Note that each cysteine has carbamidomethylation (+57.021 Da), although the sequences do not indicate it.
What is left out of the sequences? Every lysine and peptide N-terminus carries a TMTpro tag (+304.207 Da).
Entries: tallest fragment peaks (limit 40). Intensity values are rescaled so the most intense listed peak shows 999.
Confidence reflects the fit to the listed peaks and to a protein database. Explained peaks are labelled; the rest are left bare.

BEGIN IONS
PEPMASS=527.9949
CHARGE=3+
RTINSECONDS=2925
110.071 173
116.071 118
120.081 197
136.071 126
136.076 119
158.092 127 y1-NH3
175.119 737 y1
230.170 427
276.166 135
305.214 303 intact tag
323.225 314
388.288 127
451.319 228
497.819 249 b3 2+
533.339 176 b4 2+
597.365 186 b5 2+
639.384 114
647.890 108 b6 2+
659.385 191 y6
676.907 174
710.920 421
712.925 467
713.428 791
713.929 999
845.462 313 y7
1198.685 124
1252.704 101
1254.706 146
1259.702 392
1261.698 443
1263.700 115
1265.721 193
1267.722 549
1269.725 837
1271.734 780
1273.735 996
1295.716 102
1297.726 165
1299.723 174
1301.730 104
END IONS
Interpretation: KWAAQTIR [secure]
Formula: C60[13C]14H122N16[15N]4O17
Error: -1.2 ppm
Matched intensity: 19%
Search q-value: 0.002
Protein: Unconventional myosin-Ic (MYO1C, O00159)
Residues: 781-788
Neutral mass: 1580.963 Da

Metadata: The sample under study is from Homo sapiens. Digestion enzyme: trypsin. Fragmentation by HCD; spectra measured on Orbitrap Exploris 480.